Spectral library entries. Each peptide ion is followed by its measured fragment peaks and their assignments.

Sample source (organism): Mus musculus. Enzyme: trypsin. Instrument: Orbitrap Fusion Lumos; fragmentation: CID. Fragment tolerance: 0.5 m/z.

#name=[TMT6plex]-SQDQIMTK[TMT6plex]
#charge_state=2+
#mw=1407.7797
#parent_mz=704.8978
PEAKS
230.09, int 118; 317.27, int 62 "b1"; 376.32, int 122 "y1"; 417.17, int 27 "a2"; 445.21, int 68 "b2"; 463.21, int 52
477.36, int 212 "y2"; 560.27, int 1000 "b3"; 561.29, int 55 "b3 13C"; 608.34, int 363 "y3"; 626.36, int 38; 672.79, int 56
682.90, int 194; 687.04, int 81; 688.33, int 194 "b4"; 689.40, int 31 "b4 13C"; 696.03, int 501 "p-H2O 2+"; 721.36, int 97 "y4"
773.36, int 54 "a5"; 801.39, int 208 "b5"; 831.36, int 70 "y5-H2O"; 832.37, int 153 "y5-NH3"; 849.42, int 753 "y5"; 850.51, int 48 "y5 13C"
932.49, int 132 "b6"; 946.33, int 41; 964.47, int 155 "y6"; 989.37, int 35; 1033.48, int 84 "b7"; 1051.44, int 57
1092.59, int 79 "y7"; 1179.47, int 125; 1180.22, int 34; 1233.56, int 36; 1236.67, int 27; 1250.67, int 192
1251.61, int 306; 1252.68, int 101; 1253.69, int 190; 1254.77, int 193
Match confidence: 99%

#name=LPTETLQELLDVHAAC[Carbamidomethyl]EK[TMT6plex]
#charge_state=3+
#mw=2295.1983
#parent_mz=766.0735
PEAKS
376.29, int 177 "y1"; 522.32, int 277 "y7 2+"; 530.67, int 168; 579.93, int 184 "y8 2+ or y13-H2O 3+"; 619.37, int 147; 636.57, int 268 "y9 2+"
653.53, int 200; 665.55, int 290 "y3"; 691.97, int 133; 697.35, int 181; 698.62, int 269; 718.04, int 138
725.67, int 236; 727.29, int 214; 728.27, int 242; 729.04, int 442; 730.11, int 427; 733.24, int 187
736.53, int 223 "y4"; 738.13, int 156; 744.18, int 183; 745.45, int 243 "b13 2+"; 748.39, int 182; 749.15, int 151
750.11, int 554; 751.54, int 157; 753.48, int 1000; 754.78, int 269; 757.09, int 441; 778.33, int 135
784.97, int 178; 788.66, int 221; 807.47, int 338 "y5"; 808.96, int 132; 821.48, int 203 "y12 2+"; 868.96, int 152
878.16, int 148 "y13 2+"; 897.10, int 158; 972.36, int 269; 1043.50, int 360 "y7 or y16 2+"
Match confidence: 99%

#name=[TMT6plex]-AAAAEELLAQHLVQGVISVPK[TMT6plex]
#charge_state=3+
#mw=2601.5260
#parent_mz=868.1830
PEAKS
376.39, int 78 "y1"; 443.33, int 73 "b3"; 473.34, int 822 "y2"; 474.29, int 224 "y2 13C"; 572.38, int 97 "y3"; 645.87, int 88
659.37, int 334 "y4"; 660.46, int 98 "y4 13C"; 668.09, int 487 "b11 2+"; 703.77, int 48 "y11 2+"; 724.23, int 294; 724.89, int 335 "b12 2+"
725.51, int 43; 759.66, int 46; 772.41, int 370 "b6 or y5"; 773.64, int 432 "b13 2+"; 774.51, int 451; 782.56, int 58
838.25, int 716 "b14 2+"; 845.02, int 66; 885.39, int 55 "b7"; 902.39, int 269; 916.29, int 960 "y15 2+ or b16 2+"; 928.59, int 223 "y7"
929.72, int 138 "y7 13C"; 972.95, int 822 "b17 2+"; 998.38, int 78; 999.35, int 49; 1007.53, int 464 "b18-H2O 2+ or b18-NH3 2+"; 1016.43, int 223 "b18 2+"
1039.64, int 67 "y8-NH3"; 1057.06, int 1000 "b19-H2O 2+ or b19-NH3 2+"; 1066.14, int 50; 1069.46, int 58 "b9"; 1070.54, int 50 "b9 13C"; 1155.62, int 129 "y9"
1156.60, int 85 "y9 13C"; 1197.56, int 85 "b10"; 1198.53, int 96; 1269.74, int 54
Match confidence: 99%

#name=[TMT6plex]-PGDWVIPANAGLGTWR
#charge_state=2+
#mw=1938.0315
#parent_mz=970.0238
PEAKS
384.16, int 33 "b2"; 498.08, int 24; 499.20, int 595 "b3"; 500.11, int 31 "b3 13C"; 685.22, int 117 "b4"; 689.16, int 30 "y6"
756.26, int 58 "a5"; 760.22, int 35 "y7"; 784.33, int 275 "b5"; 869.43, int 51 "a6"; 895.35, int 24; 897.43, int 411 "b6"
904.35, int 26; 937.92, int 42; 944.05, int 21; 947.85, int 52; 948.68, int 31; 952.31, int 52
961.01, int 114 "p-H2O 2+"; 1025.41, int 40 "y10-NH3"; 1042.49, int 515 "y10"; 1043.81, int 50; 1155.60, int 210 "y11"; 1250.54, int 27 "b10"
1254.55, int 91 "y12"; 1255.28, int 44; 1307.43, int 22; 1420.83, int 35 "b12"; 1423.97, int 23; 1440.34, int 43
1441.01, int 1000 "y13"; 1538.08, int 22; 1556.05, int 37; 1709.95, int 75; 1764.95, int 31 "b15"; 1780.90, int 64
1781.95, int 59; 1783.04, int 55; 1784.04, int 49; 1785.04, int 57
Match confidence: 99%